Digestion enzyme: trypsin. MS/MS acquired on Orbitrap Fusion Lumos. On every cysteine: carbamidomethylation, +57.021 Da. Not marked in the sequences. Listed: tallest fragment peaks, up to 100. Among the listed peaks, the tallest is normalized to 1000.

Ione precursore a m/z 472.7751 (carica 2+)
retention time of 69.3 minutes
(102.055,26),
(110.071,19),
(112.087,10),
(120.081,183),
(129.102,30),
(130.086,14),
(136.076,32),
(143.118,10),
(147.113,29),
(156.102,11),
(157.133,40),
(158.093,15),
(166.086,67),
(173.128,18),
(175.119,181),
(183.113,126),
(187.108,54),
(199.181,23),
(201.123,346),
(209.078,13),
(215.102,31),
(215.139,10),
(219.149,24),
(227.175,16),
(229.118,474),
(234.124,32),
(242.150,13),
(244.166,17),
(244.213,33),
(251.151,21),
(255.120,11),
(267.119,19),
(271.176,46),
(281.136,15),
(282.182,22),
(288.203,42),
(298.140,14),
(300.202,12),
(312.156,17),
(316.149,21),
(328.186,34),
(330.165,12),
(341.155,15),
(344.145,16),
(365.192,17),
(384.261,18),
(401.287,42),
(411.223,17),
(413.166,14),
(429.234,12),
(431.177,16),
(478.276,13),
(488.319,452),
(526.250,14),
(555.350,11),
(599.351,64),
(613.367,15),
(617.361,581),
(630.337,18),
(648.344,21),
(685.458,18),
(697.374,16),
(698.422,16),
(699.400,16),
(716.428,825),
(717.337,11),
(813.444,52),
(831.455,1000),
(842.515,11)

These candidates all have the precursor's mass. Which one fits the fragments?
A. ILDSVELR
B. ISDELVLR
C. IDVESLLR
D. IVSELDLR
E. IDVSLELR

Candidate C.

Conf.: 0.99
Explained peaks: 102.055 is immonium E, 112.087 is immonium R-NH3, 158.093 is y1-NH3, 175.119 is y1, 187.108 is int. DV-CO, 199.181 is int. LL-CO, 201.123 is a2, 215.102 is int. DV, 227.175 is int. LL, 229.118 is b2, 271.176 is y2-NH3, 288.203 is y2, 298.140 is int. VES-H2O, 312.156 is int. ESL-H2O, 316.149 is int. VES, 328.186 is b3, 330.165 is int. ESL, 344.145 is int. DVE, 384.261 is y3-NH3, 401.287 is y3, 429.234 is int. VESL, 431.177 is int. DVES, 488.319 is y4, 526.250 is b5-H2O, 599.351 is y5-H2O, 617.361 is y5, 698.422 is y6-H2O, 699.400 is y6-NH3, 716.428 is y6, 813.444 is y7-H2O, 831.455 is y7